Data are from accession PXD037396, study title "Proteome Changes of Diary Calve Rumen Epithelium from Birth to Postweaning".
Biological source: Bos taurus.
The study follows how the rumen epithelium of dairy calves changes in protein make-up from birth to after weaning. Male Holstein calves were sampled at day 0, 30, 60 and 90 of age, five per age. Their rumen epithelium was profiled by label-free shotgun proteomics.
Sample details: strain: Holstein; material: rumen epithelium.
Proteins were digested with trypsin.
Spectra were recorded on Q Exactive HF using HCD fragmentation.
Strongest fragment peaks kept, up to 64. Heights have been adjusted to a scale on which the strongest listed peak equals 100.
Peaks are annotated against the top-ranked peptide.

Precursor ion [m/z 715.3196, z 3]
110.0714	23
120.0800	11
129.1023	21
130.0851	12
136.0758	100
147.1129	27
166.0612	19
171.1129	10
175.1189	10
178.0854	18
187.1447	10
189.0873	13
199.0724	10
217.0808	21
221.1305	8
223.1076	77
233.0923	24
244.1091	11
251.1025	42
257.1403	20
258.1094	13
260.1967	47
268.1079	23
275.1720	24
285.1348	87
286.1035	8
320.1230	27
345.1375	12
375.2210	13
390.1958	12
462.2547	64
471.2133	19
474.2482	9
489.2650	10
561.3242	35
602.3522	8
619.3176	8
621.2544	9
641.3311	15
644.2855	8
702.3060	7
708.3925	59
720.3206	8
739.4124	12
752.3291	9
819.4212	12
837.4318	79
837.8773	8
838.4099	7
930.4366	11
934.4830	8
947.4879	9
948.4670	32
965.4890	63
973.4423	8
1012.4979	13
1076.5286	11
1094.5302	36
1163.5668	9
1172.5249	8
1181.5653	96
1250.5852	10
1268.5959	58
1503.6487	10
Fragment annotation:
y1 +K 147.11
y3 +GA 275.17
y4 +D 390.20
y5 +V 489.27
y6 +L 602.35
y7 +H 739.41
y10 +GSE 1012.50
y11 +C(cam) 1172.52
y12 2+ +D 644.29
y14 +TD 1503.65
y14 2+ 752.33
b2 +FH 285.13
b3 +W 471.21
b5 +GI 641.33
y1-H2O 129.10
y1-NH3 130.09
a2 257.14
Imm-H 110.07
Imm-F 120.08
Candidate sequences: {"FHWGITDDC(cam)GSEHLVDGAK": "99%"}
Chemical formula: C93H134N26O31S | Precursor error: -2.8 ppm | Explained intensity: 23% | Cleavages seen: 12 of 18 | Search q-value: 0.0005 | Termini: one end was not made by the enzyme | Order taken from the database: F1-H2, G4-I5, T6-D7, G10-E12, G17-A18